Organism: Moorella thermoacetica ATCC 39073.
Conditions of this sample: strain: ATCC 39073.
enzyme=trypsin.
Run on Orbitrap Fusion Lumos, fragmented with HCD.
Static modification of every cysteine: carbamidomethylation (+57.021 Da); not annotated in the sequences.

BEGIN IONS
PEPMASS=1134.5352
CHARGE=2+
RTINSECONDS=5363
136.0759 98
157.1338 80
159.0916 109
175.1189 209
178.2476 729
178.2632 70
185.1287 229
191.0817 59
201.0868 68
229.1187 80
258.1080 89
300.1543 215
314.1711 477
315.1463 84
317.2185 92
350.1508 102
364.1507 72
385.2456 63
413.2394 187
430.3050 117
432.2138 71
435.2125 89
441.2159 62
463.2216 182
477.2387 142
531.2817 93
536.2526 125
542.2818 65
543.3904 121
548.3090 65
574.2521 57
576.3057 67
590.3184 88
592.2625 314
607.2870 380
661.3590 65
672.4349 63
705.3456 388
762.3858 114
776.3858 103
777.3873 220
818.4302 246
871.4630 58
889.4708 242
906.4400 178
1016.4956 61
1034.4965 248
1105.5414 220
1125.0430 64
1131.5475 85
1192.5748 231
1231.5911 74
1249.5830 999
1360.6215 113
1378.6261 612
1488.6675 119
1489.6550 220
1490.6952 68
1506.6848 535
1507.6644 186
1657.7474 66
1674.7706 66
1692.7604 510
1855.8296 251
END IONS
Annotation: imm. Y at 136.08 | a2 at 157.13 | imm. W at 159.09 | y1 at 175.12 | b2 at 185.13 | int(AE) at 201.09 | int(EV) at 229.12 | int(QE) at 258.11 | int(AEV) at 300.15 | b3 at 314.17 | int(WQ) at 315.15 | int(YW) at 350.15 | a4 at 385.25 | b4 at 413.24 | int(AEVY) at 463.22 | y4 at 536.25 | a5 at 548.31 | b5 at 576.31 | y5 at 607.29 | b6 at 762.39 | y7 at 777.39 | y8 at 906.44 | y9-H2O at 1016.50 | y9 at 1034.50 | y10 at 1105.54 | y11 at 1192.57 | y12 at 1249.58 | y13-H2O at 1360.62 | y13 at 1378.63 | y14-H2O at 1488.67 | y14-NH3 at 1489.66 | y14 at 1506.68 | y15-H2O at 1674.77 | y15 at 1692.76 | y16 at 1855.83
Proposed sequence: LAEVYWQEGSAQEAVATMER
Certainty: very strong
Alternative assignments: nothing close
Chemical formula: C98H150N26O34S | Calculated monoisotopic mass: 2267.0528 Da | Matched intensity: 66% | Bonds covered: 15 of 19 | Protein match: O-antigen polymerase (Moth_1253, Q2RJ22) | Position in protein: 659-678 | Taxon: Moorella thermoacetica | Order taken from the database: L1-A2, A14-V15, T17-E19